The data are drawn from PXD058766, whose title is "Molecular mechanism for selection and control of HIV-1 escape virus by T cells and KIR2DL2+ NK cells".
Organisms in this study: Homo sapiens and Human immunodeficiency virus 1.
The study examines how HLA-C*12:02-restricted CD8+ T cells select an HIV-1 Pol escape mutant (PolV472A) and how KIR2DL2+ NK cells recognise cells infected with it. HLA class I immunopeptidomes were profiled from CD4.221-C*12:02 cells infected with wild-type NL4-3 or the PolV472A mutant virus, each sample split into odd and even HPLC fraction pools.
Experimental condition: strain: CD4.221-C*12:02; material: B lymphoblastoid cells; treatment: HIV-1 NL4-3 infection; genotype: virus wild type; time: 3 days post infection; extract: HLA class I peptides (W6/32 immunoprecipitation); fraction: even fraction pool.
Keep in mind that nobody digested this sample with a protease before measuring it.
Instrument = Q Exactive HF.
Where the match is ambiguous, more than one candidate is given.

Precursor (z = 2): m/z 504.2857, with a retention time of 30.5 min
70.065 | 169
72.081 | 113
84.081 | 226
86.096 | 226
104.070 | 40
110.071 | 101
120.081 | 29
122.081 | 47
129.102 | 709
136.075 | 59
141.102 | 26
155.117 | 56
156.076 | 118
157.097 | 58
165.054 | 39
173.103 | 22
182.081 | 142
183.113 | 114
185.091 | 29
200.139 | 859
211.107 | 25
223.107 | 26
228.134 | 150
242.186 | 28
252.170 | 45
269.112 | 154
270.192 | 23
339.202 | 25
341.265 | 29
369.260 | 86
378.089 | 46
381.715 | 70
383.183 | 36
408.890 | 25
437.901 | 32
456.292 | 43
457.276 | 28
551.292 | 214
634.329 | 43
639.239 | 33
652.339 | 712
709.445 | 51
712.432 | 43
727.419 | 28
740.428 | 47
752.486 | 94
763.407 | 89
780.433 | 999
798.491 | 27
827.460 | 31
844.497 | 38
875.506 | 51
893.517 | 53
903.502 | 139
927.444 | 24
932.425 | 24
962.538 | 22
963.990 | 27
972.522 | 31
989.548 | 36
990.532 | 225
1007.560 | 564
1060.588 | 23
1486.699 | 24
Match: NIKTGGRVY
Confidence: 99%
Also possible: n/a
PTMs: none; Elemental formula: C44H74N14O13; Calculated mass: 1006.5560 Da; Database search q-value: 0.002; Taxon: Homo sapiens; Neutral mass: 1006.557 Da; Order taken from the database: G5-R7
Assigned peaks:
72.08 immonium V
84.08 immonium K-17
86.10 immonium L/I
136.08 immonium Y
182.08 y1
200.14 a2
211.11 b2-17
228.13 b2
242.19 int(IK)
339.20 b3-17
381.72 y7-18^2
457.28 b4
551.29 y5
634.33 y6-18
652.34 y6
727.42 b7
763.41 y7-17
780.43 y7
875.51 y8-18
893.52 y8
1007.56 precursor